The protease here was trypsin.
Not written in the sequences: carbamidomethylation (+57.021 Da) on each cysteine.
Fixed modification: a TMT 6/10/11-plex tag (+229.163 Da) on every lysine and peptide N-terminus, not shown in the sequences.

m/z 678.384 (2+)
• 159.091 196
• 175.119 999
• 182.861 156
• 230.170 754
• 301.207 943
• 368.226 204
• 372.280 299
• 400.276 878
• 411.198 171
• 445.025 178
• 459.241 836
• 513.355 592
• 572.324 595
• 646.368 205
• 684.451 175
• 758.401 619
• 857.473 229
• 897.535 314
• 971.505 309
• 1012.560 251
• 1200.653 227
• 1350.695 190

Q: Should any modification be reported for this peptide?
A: No, none to report.

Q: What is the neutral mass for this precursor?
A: From (m/z − 1.00728) × 2 we get 1354.753 Da.

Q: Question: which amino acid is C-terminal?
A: It is arginine (R).

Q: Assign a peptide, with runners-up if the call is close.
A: NDLWVNPLR (very strong)

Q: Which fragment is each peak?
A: immonium W 159.09, y1 175.12, intact tag 230.17, y3-NH3 368.23, b2 459.24, b3 572.32, b4 758.40, b5 857.47, y7 897.54, y8 1012.56